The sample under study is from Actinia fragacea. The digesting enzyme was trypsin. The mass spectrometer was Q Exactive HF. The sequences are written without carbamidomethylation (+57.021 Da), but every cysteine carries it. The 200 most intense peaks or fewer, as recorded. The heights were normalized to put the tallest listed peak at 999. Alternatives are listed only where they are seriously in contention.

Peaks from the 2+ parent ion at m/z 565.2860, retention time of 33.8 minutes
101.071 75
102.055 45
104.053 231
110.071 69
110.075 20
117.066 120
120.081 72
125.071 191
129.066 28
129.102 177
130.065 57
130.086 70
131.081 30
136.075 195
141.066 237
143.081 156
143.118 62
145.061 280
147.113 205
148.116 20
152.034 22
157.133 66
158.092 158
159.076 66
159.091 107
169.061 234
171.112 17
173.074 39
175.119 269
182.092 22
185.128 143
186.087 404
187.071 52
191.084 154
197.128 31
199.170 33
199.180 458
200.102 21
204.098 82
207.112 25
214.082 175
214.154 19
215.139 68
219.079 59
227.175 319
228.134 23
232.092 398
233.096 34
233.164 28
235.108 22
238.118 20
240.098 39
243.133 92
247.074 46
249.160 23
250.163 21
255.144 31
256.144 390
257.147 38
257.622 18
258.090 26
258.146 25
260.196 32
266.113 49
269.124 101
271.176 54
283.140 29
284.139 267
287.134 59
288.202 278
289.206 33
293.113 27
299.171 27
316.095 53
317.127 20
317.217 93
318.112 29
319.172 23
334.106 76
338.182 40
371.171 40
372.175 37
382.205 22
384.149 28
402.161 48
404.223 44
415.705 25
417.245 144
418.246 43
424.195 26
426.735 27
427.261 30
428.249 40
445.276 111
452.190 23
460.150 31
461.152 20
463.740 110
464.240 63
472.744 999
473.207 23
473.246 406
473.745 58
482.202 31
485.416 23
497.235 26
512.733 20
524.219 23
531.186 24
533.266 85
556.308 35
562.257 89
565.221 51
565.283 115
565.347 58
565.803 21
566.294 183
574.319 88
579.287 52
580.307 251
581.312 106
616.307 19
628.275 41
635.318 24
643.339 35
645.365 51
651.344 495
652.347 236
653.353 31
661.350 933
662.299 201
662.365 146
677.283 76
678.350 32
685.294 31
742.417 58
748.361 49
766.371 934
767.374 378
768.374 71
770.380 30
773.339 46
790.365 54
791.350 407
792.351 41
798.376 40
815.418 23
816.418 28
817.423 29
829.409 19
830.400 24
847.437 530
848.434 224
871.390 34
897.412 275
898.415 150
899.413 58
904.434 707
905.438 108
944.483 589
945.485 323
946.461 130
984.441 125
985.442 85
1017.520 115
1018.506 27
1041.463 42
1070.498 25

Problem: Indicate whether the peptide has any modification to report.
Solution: None.

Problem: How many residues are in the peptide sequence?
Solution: Its length is 10 residues.

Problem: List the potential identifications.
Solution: ANPWSEQGLK
ID confidence: 99%
Not ruled out: n/a

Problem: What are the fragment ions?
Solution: 147.113 = y1+, 260.196 = y2+, 317.217 = y3+, 445.276 = y4+, 574.319 = y5+, 661.350 = y6+, 847.437 = y7+, 944.483 = y8+, 472.744 = y8++, 186.087 = b2+, 283.140 = b3+, 685.294 = b6+, 129.102 = y1-H2O+, 130.086 = y1-NH3+, 428.249 = y4-NH3+, 556.308 = y5-H2O+, 643.339 = y6-H2O+, 830.400 = y7-NH3+, 415.705 = y7-NH3++, 463.740 = y8-H2O++, 169.061 = b2-NH3+, 266.113 = b3-NH3+, 452.190 = b4-NH3+, 158.092 = a2+, 255.144 = a3+, 565.283 = precursor++, 299.171 = internal QGL, 371.171 = internal PWS, 402.161 = internal SEQG, 628.275 = internal PWSEQ, 101.071 = Imm-Q, 102.055 = Imm-E, 159.091 = Imm-W, 148.116 = y1+ iso1, 464.240 = y8-H2O++ iso1, 473.246 = y8++ iso1, 473.745 = y8++ iso2, 848.434 = y7+ iso1, 945.485 = y8+ iso1

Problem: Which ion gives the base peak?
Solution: The signal at m/z 472.744 is annotated y8++: the last 8 residues (PWSEQGLK), charge 2+.

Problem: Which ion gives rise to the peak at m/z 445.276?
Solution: That's y4+ at m/z 445.276, in other words the last 4 residues (QGLK), charge 1+.